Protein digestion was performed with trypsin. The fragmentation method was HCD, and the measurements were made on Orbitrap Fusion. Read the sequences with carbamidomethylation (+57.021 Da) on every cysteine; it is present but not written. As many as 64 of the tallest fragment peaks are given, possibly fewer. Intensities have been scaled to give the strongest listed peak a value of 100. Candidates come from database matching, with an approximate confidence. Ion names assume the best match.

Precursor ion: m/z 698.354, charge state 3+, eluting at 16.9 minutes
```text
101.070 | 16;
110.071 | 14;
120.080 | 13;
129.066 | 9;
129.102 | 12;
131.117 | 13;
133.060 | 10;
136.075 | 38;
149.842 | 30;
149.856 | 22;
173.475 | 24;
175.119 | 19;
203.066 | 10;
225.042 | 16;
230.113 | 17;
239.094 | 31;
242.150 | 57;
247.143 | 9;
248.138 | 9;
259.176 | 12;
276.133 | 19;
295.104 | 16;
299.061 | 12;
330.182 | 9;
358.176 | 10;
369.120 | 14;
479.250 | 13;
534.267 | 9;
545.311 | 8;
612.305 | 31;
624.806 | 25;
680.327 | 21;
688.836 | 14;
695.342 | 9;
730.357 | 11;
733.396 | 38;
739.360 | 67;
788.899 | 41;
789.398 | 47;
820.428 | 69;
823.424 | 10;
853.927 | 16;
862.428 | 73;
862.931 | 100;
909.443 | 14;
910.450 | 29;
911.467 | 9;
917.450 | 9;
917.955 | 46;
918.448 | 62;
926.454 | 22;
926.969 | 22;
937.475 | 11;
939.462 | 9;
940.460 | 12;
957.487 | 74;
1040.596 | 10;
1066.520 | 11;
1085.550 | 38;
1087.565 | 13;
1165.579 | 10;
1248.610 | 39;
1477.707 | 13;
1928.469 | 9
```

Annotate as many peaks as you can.
101.07 (a(2)), 110.07 (immonium H), 120.08 (immonium F), 129.07 (b(2)), 136.08 (immonium Y), 175.12 (y(1)), 230.11 (int(TQ)), 242.15 (b(3)), 247.14 (int(FV)), 248.14 (int(QF-CO)), 276.13 (int(QF)), 479.25 (y(7)++), 534.27 (y(8)-H2O++), 545.31 (y(3)), 624.81 (y(9)++), 680.33 (y(10)-NH3++), 688.84 (y(10)++), 730.36 (y(11)-H2O++), 733.40 (y(5)), 739.36 (y(11)++), 788.90 (y(12)++), 789.40 (y(12)++ M+1), 820.43 (y(6)), 862.43 (y(13)++), 862.93 (y(13)++ M+1), 917.45 (y(14)-H2O++), 917.96 (y(14)-NH3++), 926.45 (y(14)++), 940.46 (y(7)-NH3), 957.49 (y(7)), 1085.55 (y(8)), 1248.61 (y(9)), 1477.71 (y(11))

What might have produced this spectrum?
1) GAIQFVTQYQHSSTQK[+114.0429]R [confident]

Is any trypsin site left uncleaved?
No, none.

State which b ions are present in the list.
b2 and b3.

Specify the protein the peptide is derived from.
Protein transport protein Sec23B (Sec23b, Q9D662), residues 479 to 495.

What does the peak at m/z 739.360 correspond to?
m/z 739.360 corresponds to y(11)++, i.e. the last 11 residues (TQYQHSSTQKR), charge 2+.